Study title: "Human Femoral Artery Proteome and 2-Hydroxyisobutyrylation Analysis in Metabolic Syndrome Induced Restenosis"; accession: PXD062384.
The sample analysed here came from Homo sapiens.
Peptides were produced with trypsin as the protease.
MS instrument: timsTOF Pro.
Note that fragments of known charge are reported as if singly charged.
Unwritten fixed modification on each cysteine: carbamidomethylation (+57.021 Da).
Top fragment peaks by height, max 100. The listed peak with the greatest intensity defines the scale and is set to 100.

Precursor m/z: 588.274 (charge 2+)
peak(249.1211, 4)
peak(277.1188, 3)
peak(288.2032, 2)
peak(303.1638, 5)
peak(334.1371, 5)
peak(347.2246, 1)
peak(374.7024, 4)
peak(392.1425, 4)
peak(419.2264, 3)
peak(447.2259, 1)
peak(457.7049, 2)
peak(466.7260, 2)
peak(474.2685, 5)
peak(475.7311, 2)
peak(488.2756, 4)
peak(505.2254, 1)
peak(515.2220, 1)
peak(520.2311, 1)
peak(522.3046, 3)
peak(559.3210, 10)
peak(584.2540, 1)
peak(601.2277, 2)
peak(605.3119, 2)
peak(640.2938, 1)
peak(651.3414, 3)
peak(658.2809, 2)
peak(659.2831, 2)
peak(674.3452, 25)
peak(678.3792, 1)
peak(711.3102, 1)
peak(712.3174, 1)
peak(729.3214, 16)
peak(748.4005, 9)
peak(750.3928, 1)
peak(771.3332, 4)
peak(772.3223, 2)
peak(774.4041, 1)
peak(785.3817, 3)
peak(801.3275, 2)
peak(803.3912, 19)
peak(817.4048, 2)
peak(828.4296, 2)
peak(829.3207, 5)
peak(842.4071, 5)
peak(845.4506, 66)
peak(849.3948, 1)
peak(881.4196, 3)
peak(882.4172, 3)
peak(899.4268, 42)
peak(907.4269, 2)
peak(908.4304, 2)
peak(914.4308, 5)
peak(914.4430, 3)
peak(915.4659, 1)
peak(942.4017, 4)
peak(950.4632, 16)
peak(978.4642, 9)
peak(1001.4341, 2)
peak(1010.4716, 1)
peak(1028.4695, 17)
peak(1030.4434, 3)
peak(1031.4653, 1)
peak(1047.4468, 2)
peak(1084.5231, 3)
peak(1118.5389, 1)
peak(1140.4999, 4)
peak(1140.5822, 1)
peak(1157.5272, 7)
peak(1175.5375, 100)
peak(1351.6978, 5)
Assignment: FEGIACEISK + a sodium ion in place of a proton (+21.982 Da) (site open)
How sure: fairly confident, 90%
Species: Homo sapiens
Peak assignments: 347.2246 y3+, 658.2809 y5+, 729.3214 y6+, 842.4071 y7+, 899.4268 y8+, 1028.4695 y9+, 277.1188 b2+, 334.1371 b3+, 447.2259 b4+, 829.3207 b7+, 942.4017 b8+, 711.3102 y6-H2O+, 881.4196 y8-H2O+, 1010.4716 y9-H2O+, 249.1211 a2+, 419.2264 a4+, 1175.5375 p+